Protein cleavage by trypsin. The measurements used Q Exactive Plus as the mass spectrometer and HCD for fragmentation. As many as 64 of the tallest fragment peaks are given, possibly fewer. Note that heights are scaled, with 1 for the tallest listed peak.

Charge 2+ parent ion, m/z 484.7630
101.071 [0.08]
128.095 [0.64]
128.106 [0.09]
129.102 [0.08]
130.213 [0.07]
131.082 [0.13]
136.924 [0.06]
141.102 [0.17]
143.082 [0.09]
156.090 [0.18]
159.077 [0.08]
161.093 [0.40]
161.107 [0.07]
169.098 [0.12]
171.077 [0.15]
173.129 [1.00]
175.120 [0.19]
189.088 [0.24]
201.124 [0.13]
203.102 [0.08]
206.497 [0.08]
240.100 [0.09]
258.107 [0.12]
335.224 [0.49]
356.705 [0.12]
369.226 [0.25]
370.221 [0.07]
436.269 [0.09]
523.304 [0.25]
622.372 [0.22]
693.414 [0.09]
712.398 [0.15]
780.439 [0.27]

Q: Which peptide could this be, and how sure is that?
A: TSSAVSTPSK[Label:2H(4)]
Confidence: 99%
Next best: n/a

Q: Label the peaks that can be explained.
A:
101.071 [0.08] [?]
128.095 [0.64] [?]
128.106 [0.09] [?]
129.102 [0.08] [?]
130.213 [0.07] [?]
131.082 [0.13] [?]
136.924 [0.06] [?]
141.102 [0.17] [?]
143.082 [0.09] [?]
156.090 [0.18] [?]
159.077 [0.08] [?]
161.093 [0.40] [a2]
161.107 [0.07] [?]
169.098 [0.12] [?]
171.077 [0.15] [b2-H2O]
173.129 [1.00] [?]
175.120 [0.19] [?]
189.088 [0.24] [b2]
201.124 [0.13] [?]
203.102 [0.08] [?]
206.497 [0.08] [?]
240.100 [0.09] [?]
258.107 [0.12] [b3-H2O]
335.224 [0.49] [y3]
356.705 [0.12] [?]
369.226 [0.25] [?]
370.221 [0.07] [?]
436.269 [0.09] [y4]
523.304 [0.25] [y5]
622.372 [0.22] [y6]
693.414 [0.09] [y7]
712.398 [0.15] [?]
780.439 [0.27] [y8]

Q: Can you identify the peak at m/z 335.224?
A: At m/z 335.224: y3, corresponding to the last 3 residues (PSK), charge 1+.

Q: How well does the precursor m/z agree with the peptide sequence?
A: Referenced to the computed m/z of 484.7635, the error is -1.0 ppm.

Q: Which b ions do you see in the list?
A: b2.